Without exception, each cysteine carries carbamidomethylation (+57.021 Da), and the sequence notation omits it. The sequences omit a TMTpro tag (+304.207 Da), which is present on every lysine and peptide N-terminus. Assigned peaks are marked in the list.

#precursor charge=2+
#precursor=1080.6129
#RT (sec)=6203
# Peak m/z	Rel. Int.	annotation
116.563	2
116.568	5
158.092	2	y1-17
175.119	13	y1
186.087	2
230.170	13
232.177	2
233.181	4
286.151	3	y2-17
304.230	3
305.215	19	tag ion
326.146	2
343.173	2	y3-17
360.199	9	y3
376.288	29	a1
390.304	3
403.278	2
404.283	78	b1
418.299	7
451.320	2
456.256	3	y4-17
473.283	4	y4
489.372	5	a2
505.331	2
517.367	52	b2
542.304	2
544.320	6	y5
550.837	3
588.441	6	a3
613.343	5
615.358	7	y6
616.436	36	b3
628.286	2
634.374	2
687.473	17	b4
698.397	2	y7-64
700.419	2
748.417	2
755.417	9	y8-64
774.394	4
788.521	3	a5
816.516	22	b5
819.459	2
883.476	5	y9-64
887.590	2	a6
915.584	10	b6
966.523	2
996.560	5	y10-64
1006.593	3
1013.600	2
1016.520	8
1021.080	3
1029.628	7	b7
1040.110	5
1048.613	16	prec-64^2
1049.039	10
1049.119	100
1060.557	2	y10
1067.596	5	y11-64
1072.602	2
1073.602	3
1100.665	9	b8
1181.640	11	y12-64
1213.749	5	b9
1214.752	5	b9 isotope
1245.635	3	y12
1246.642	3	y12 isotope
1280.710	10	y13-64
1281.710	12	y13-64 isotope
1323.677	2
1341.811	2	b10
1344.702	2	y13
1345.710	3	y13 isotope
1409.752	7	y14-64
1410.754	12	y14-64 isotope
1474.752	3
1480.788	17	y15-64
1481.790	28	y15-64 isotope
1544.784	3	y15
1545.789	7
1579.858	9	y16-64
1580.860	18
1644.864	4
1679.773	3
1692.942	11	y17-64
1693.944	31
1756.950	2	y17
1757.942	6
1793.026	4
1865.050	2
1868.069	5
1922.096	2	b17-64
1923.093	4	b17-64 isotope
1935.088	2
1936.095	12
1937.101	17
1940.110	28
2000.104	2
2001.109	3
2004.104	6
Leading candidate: VLVAEVNALQGM(ox)AAIGQR - confident, 99%
Mods: oxidation on M12 | Calculated monoisotopic mass: 2159.2057 Da | Error: +2.6 ppm | Intensity explained: 60% | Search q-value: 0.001 | Neutral mass: 2159.211 Da

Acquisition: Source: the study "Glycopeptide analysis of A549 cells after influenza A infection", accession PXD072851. Protease: trypsin. Acquired with HCD fragmentation.